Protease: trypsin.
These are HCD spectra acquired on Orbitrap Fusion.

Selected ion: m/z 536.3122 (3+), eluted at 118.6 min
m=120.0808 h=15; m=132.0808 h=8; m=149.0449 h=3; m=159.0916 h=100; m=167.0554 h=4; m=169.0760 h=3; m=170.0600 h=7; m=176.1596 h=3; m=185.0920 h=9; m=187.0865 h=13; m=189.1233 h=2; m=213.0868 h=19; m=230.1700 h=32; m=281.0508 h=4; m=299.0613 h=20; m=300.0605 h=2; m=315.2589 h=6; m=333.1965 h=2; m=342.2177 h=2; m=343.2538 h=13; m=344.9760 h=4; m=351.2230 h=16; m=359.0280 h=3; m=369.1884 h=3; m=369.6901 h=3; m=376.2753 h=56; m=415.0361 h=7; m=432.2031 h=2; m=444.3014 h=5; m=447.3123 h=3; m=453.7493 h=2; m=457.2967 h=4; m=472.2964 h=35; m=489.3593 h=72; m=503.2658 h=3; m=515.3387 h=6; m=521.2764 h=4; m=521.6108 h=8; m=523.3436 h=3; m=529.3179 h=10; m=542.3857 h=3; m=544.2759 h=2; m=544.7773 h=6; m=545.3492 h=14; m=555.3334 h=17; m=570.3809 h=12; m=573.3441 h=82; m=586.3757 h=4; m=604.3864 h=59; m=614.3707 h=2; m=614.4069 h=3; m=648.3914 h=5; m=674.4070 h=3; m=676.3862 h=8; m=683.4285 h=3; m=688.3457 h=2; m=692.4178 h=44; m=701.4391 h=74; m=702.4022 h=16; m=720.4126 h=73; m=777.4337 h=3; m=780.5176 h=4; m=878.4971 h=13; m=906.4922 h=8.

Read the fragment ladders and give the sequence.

From precursor m/z 536.3122 and charge 3+, the neutral mass comes to 1605.915 Da.

Series: y; read from: C-terminus; start: water plus a proton (19.018):
y1 376.2753: +357.2575 = K(+229.16)
y2 489.3593: +113.0840 = L/I
y3 604.3864: +115.0271 = D
y4 701.4391: +97.0527 = P
Subtracting the last y ion from MH+: 905.48 = residues left unassigned

b ladder as read from the N-terminus, with a proton (1.007) as the base:
b1 343.2538: +342.2465 = L/I with the terminal +229.16
b2 472.2964: +129.0426 = E
b3 573.3441: +101.0477 = T
b4 720.4126: +147.0685 = F
b5 906.4922: +186.0796 = W

The peptide in the match is [+229.1629]-LETFWPDLK[+229.1629], at 1605.917 Da by calculation. Note that the steps do not separate L from I.

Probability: 99%
Annotation:
- 120.08: F immonium
- 159.09: W immonium
- 185.09: int PD-CO
- 213.09: int PD
- 230.17: tag ion
- 315.26: a1
- 342.22: y4-H2O++
- 343.25: b1
- 351.22: y4++
- 376.28: y1
- 444.30: a2
- 472.30: b2
- 489.36: y2
- 545.35: a3
- 555.33: b3-H2O
- 573.34: b3
- 586.38: y3-H2O
- 604.39: y3
- 683.43: y4-H2O
- 692.42: a4
- 701.44: y4
- 702.40: b4-H2O
- 720.41: b4
- 878.50: a5
- 906.49: b5